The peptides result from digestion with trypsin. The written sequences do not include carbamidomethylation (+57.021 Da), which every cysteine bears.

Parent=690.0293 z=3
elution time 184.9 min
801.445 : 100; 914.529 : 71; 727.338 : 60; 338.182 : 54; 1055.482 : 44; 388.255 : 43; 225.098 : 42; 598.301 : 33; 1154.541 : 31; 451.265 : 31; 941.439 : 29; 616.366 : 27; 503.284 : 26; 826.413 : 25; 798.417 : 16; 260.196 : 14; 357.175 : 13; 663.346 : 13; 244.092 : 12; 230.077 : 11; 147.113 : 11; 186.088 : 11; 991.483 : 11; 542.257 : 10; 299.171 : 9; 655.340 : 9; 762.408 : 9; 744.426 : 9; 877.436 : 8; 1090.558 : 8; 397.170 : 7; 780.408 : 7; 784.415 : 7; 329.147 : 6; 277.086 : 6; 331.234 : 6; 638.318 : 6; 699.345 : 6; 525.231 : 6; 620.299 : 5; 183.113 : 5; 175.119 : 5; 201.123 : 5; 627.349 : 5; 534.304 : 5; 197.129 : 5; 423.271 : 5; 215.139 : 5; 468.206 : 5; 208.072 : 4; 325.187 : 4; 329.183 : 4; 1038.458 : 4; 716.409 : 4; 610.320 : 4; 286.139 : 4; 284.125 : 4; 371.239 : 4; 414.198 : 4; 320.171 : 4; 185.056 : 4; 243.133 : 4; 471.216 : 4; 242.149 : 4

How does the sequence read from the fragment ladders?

The precursor appears at m/z 690.0293 with charge 3+; its neutral mass is 2067.066 Da.

The y-ion series, read from the C-terminus, with a start of 19.018 (water plus a proton):
y1 147.113: +128.095 = K
y2 260.196: +113.083 = L/I
y3 331.234: +71.038 = A
y4 388.255: +57.021 = G
y5 503.284: +115.029 = D
y6 616.366: +113.082 = L/I
y7 744.426: +128.060 = Q
y8 801.445: +57.019 = G
y9 914.529: +113.084 = L/I
From the final y ion to the full peptide (MH+): 1153.54 = a gap, left open

For the b series, read from the N-terminus and start from a proton (1.007):
b2 225.098: +224.091 = perhaps H + S (order unknown)
b3 338.182: +113.084 = L/I
b4 451.265: +113.083 = L/I
b5 598.301: +147.036 = M(+15.99)
b6 727.338: +129.037 = E
b7 826.413: +99.075 = V
b8 941.439: +115.026 = D
b9 1055.482: +114.043 = N
b10 1154.541: +99.059 = V

From these steps alone: (224.091 Da)LLM[Oxidation]EVDNVLGQLDGALK. Each L may be isoleucine.

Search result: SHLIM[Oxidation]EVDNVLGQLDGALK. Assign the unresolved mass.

Gap 224.091 -> SH (224.091)
The peptide's calculated mass is 2067.067 Da.

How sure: very high
Identified fragments: [(801.445, "y8"), (914.529, "y9"), (727.338, "b6"), (338.182, "b3"), (1055.482, "b9"), (388.255, "y4"), (225.098, "b2"), (598.301, "b5"), (1154.541, "b10"), (451.265, "b4"), (941.439, "b8"), (616.366, "y6"), (503.284, "y5"), (826.413, "b7"), (798.417, "a7"), (260.196, "y2"), (357.175, "internal QLD"), (663.346, "b6-CH4SO"), (244.092, "internal DGA"), (230.077, "internal DN"), (147.113, "y1"), (186.088, "internal GQ"), (991.483, "b9-CH4SO"), (299.171, "internal LGQ"), (762.408, "b7-CH4SO"), (744.426, "y7"), (877.436, "b8-CH4SO"), (1090.558, "b10-CH4SO"), (784.415, "y8-NH3"), (329.147, "internal VDN"), (277.086, "internal M[Oxidation]E"), (331.234, "y3"), (699.345, "a6"), (534.304, "b5-CH4SO"), (423.271, "a4"), (1038.458, "b9-NH3"), (286.139, "internal LDG"), (414.198, "internal GQLD"), (320.171, "b3-H2O"), (242.149, "internal QL")]